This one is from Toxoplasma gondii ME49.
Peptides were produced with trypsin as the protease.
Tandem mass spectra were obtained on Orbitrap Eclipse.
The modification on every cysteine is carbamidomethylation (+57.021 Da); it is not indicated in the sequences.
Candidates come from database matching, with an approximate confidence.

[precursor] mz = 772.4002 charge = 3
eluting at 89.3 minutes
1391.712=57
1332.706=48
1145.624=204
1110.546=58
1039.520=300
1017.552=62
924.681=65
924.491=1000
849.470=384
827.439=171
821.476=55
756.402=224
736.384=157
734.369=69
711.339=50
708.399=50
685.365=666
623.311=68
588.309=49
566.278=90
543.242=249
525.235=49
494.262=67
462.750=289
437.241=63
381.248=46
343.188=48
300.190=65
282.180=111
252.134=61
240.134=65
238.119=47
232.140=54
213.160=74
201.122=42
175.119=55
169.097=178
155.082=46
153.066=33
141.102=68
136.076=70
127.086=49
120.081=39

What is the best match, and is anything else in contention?
#1 GPPIEELLPASTADPAAPNLEGR: secure

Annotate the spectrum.
y1 (175.119), y2 (232.140), y5 (588.309), y6 (685.365), y6^2 (343.188), y7 (756.402), y8 (827.439), y9 (924.491), y9^2 (462.750), y10 (1039.520), y11 (1110.546), b2 (155.082), b3 (252.134), b5 (494.262), b6 (623.311), b7 (736.384), b8 (849.470), b10 (1017.552), b14 (1391.712), a2 (127.086), a8 (821.476), internal-PA-28 (141.102), internal-PA (169.097), internal-PAA (240.134), internal-LPA (282.180), internal-PPIE (437.241), internal-PASTAD (543.242)